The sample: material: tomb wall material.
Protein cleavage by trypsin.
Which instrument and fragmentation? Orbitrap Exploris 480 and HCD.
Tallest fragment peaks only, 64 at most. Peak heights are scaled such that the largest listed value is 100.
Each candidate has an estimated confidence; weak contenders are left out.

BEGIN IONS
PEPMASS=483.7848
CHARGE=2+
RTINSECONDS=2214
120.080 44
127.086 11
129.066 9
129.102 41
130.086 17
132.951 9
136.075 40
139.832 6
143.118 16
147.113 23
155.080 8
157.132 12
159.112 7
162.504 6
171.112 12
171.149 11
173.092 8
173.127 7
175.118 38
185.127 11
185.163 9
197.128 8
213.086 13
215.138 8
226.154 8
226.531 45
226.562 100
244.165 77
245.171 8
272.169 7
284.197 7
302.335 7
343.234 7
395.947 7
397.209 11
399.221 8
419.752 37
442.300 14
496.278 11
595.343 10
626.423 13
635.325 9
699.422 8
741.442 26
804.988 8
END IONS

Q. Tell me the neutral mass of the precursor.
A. 965.555 Da [(m/z − 1.00728) × 2].

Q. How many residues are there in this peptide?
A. Residue count: 10.

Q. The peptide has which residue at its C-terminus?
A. It is lysine (K).

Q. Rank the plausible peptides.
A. AGPDAIVVPK, confident

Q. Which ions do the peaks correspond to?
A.
m/z 147.11: y1
m/z 244.17: y2
m/z 343.23: y3
m/z 442.30: y4
m/z 626.42: y6
m/z 741.44: y7
m/z 419.75: y8^2
m/z 129.07: b2
m/z 129.10: y1-18
m/z 130.09: y1-17
m/z 226.15: y2-18
m/z 284.20: AIV internal
m/z 397.21: PDAI internal
m/z 399.22: DAIV internal
m/z 496.28: PDAIV internal
m/z 595.34: PDAIVV internal